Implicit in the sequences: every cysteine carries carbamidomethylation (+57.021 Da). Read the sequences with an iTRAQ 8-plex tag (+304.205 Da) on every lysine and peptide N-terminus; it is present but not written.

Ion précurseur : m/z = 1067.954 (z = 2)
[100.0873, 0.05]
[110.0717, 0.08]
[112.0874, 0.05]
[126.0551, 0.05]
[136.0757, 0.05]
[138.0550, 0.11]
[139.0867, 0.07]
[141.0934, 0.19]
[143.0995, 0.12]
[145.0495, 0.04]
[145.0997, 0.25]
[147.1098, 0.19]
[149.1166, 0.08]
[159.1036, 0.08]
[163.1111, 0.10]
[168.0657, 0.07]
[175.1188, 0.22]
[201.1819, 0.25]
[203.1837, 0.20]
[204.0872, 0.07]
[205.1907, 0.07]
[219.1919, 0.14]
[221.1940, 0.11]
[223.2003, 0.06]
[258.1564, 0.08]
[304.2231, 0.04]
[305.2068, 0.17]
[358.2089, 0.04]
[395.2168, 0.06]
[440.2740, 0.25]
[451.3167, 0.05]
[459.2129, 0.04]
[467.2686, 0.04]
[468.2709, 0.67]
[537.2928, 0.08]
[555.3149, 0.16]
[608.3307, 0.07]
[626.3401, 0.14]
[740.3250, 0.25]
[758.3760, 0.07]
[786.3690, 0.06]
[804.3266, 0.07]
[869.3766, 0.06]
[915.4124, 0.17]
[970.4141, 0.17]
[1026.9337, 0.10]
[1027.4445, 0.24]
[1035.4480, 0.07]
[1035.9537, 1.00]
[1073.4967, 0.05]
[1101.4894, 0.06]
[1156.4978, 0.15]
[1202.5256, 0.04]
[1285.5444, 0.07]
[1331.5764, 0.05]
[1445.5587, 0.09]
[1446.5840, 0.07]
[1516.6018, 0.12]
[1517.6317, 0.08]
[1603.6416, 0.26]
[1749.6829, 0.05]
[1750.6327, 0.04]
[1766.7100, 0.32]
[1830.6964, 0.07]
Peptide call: YSACEWTEGQCHM[+15.9949]R - 99%
Modifications: oxidation on M13 | Molecular formula: C81[13C]7H131N26[15N]O29S3 | Cleavages seen: 10 of 13 | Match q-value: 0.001 | Source protein: Alpha glucosidase (C7M84_014136, A0A423SUA5) | Organism: Penaeus vannamei | Stretches of unproven order: G9-C11, H12-M13
Annotated peaks:
m/z 110.0717: immonium H
m/z 112.0874: immonium R-17
m/z 136.0757: immonium Y
m/z 175.1188: y1
m/z 258.1564: y2-64
m/z 440.2740: a1
m/z 459.2129: y3
m/z 468.2709: b1
m/z 537.2928: b2-18
m/z 555.3149: b2
m/z 608.3307: b3-18
m/z 626.3401: b3
m/z 740.3250: y6-64
m/z 758.3760: a4
m/z 786.3690: b4
m/z 804.3266: y6
m/z 915.4124: b5
m/z 970.4141: y8-64
m/z 1035.9537: precursor-64^2
m/z 1073.4967: a6
m/z 1101.4894: b6
m/z 1202.5256: b7
m/z 1331.5764: b8
m/z 1445.5587: y11-64
m/z 1516.6018: y12-64

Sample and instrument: The sample derives from Penaeus vannamei. Sample conditions: material: hepatopancreas; treatment: white spot syndrome virus infection; time: 12 h post infection. Enzyme used for proteolysis: trypsin. Spectra from Q Exactive HF.